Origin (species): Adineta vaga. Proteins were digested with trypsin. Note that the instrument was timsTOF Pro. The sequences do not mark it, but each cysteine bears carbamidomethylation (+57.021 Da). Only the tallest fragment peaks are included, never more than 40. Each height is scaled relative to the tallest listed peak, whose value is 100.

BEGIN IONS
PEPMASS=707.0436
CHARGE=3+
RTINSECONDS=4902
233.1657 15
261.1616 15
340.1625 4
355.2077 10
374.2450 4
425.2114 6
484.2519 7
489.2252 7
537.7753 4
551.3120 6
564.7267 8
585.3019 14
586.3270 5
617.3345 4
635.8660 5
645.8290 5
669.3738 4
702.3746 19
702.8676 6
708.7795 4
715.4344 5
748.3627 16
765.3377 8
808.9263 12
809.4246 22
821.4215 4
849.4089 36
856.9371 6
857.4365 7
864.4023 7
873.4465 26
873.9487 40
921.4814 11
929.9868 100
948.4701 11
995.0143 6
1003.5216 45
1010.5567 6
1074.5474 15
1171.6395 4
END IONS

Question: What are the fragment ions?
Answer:
355.2077 → y3
484.2519 → y4
585.3019 → y5
748.3627 → y6
849.4089 → y7
425.2114 → y7(2+)
948.4701 → y8
645.8290 → y11(2+)
702.3746 → y12(2+)
808.9263 → y14(2+)
873.4465 → y15(2+)
929.9868 → y16(2+)
1003.5216 → y17(2+)
261.1616 → b2
374.2450 → b3
617.3345 → b5
1171.6395 → b10
586.3270 → b10(2+)
635.8660 → b11(2+)
921.4814 → y16-NH3(2+)
995.0143 → y17-NH3(2+)
809.4246 → b14-H2O(2+)
873.9487 → b15-H2O(2+)
233.1657 → a2

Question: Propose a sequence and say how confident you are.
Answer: IFLENVIRDAVTYTEHAK
Confidence: confident
Other candidates: nothing close

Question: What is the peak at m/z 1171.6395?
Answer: m/z 1171.6395, ion b10, the first 10 residues (IFLENVIRDA), charge 1+.

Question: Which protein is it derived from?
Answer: Histone H4 (B2ZF72), residues 61 to 78; number of other genes with the same peptide: 7.

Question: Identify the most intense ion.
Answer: The annotation at m/z 929.9868 is y16(2+), which stands for the last 16 residues (LENVIRDAVTYTEHAK), charge 2+.